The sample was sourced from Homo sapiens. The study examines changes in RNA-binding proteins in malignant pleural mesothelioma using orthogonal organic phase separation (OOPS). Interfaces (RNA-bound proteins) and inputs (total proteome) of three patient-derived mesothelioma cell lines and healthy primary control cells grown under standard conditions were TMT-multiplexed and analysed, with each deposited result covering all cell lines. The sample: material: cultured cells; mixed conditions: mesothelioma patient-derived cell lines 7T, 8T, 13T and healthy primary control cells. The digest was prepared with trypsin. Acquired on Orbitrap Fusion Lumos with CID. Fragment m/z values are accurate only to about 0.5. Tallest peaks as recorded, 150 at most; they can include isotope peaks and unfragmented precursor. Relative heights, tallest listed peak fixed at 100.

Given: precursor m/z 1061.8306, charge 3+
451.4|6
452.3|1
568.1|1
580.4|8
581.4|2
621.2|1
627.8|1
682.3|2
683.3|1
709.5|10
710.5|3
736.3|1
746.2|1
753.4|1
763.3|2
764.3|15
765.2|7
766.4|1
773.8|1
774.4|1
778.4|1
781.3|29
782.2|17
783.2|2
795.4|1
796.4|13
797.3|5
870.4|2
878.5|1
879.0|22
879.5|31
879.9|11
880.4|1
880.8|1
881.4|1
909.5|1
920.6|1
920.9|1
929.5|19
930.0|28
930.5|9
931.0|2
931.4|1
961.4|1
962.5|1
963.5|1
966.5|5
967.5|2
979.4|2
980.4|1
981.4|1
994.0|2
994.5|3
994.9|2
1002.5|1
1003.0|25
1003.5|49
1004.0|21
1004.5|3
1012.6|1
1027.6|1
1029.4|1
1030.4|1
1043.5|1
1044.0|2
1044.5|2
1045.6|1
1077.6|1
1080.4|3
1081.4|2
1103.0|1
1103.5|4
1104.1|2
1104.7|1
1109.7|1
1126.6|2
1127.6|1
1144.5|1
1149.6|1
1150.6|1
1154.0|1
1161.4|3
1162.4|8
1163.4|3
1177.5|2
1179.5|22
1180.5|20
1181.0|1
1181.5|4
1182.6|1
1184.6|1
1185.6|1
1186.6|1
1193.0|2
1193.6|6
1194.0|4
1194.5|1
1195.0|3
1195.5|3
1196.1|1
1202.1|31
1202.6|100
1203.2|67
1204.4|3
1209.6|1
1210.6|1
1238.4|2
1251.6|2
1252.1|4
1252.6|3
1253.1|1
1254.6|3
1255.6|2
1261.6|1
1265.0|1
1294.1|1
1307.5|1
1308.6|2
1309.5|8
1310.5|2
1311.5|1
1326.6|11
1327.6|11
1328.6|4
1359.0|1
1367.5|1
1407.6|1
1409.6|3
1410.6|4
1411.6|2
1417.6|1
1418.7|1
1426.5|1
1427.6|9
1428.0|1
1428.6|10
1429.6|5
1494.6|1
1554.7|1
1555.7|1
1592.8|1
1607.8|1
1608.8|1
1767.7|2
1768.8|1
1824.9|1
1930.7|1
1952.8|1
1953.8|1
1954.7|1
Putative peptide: C[+57.0215]DYENVPTTVFTPLEYGAC[+57.0215]GLSEEK[+304.2071]
Confidence: 0.99
Modified residues: carbamidomethylation on C1, carbamidomethylation on C19 and a TMTpro tag on K25; Chemical formula: C133[13C]7H212N30[15N]2O48S2; Error: -1.5 ppm; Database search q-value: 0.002; Protein match: Thioredoxin reductase 1, cytoplasmic (TXNRD1, Q16881); Taxon: Homo sapiens; Residues the ladder does not order: C1-N5, P7-T9, P13-Y16, G17-C19, G20-L21, S22-E23
Fragment assignments: 451.4 = y(1), 580.4 = y(2), 796.4 = y(4), 966.5 = y(6), 1254.6 = y(9), 879.0 = y(13)++, 930.0 = y(14)++, 1003.0 = y(15)++, 1202.6 = y(19)++, 1252.1 = y(20)++, 781.3 = b(6), 1080.4 = b(9), 1179.5 = b(10), 1326.6 = b(11), 1427.6 = b(12), 764.3 = b(6)-NH3, 1161.4 = b(10)-H2O, 1162.4 = b(10)-NH3, 1309.5 = b(11)-NH3, 1409.6 = b(12)-H2O, 1410.6 = b(12)-NH3, 709.5 = y(3) or y(10)++, 452.3 = y(1) 13C, 581.4 = y(2) 13C, 765.2 = b(6)-NH3 13C, 782.2 = b(6) 13C, 797.3 = y(4) 13C, 967.5 = y(6) 13C, 1081.4 = b(9) 13C, 1163.4 = b(10)-NH3 13C, 1180.5 = b(10) 13C, 1255.6 = y(9) 13C, 1310.5 = b(11)-NH3 13C, 1327.6 = b(11) 13C, 1411.6 = b(12)-NH3 13C